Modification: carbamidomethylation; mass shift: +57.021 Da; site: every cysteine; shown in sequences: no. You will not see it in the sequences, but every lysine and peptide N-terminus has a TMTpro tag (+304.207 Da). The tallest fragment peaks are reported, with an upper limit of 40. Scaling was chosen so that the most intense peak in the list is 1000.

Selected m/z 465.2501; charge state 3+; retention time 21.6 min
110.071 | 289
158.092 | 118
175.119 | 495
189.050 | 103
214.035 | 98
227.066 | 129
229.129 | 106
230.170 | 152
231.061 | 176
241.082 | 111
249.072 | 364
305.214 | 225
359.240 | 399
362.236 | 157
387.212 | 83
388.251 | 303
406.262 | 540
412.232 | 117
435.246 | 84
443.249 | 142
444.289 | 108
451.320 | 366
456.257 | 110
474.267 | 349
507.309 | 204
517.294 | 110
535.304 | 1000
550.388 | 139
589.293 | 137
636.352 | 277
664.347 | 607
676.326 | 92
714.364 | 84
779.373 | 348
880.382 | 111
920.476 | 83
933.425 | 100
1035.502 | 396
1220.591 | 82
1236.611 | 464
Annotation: 175.119 is y1 +R; 359.240 is y3 +IA; 474.267 is y4 +D; 589.293 is y5 +N[Deamidated]; 676.326 is y6 +S; 933.425 is y8 +EQ; 920.476 is b5; 1035.502 is b6 +D; 158.092 is y1-NH3; 229.129 is y2-NH3; 456.257 is y4-H2O; 305.214 is cleaved tag
Likeliest peptide: REQSN[Deamidated]DIAR
Confidence: confident, 99%
PTMs: deamidation on N5; Elemental formula: C50[13C]7H97N17[15N]2O21; Explained intensity: 28%; Protein's organism: Mus musculus; Measured neutral mass: 1392.728 Da

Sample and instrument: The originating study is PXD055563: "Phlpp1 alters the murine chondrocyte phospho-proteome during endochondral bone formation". The sample was obtained from Mus musculus. Proteins were digested with trypsin. The peptides were measured on Orbitrap Fusion Lumos.